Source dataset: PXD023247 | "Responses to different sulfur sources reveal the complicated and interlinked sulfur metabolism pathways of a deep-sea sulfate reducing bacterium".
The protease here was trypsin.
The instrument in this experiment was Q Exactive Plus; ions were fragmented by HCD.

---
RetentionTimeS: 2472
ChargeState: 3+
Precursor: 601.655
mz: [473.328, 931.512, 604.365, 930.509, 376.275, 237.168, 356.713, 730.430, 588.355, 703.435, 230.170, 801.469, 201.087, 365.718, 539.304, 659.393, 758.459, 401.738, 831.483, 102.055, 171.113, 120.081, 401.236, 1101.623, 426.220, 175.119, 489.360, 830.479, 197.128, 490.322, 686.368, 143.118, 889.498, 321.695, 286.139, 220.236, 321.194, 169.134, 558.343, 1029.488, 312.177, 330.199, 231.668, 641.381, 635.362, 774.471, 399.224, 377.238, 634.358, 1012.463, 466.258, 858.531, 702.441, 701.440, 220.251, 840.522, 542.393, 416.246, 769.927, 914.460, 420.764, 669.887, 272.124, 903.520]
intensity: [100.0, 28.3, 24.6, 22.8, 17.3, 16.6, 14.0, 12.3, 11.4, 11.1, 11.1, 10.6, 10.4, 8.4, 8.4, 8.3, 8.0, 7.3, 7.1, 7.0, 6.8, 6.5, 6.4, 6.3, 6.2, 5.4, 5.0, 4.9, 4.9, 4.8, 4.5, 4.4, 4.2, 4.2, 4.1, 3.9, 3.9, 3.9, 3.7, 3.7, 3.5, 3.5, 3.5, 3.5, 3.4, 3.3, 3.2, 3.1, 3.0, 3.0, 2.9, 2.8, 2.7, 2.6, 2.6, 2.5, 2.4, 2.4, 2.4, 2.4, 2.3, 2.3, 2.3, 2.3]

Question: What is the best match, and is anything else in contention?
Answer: [+229.1629]-FINVADNNFLNHR (near certain, 99%)

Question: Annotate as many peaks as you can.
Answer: F immonium (120.081), y1 (175.119), intact tag (230.170), y2 (312.177), b1 (377.238), y3 (426.220), b2 (490.322), y4 (539.304), b3 (604.365), y5 (686.368), b4 (703.435), b5 (774.471), b6 (889.498), y7 (914.460), y8-NH3 (1012.463), y8 (1029.488)

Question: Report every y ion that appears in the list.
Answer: y1, y2, y3, y4, y5, y7 and y8.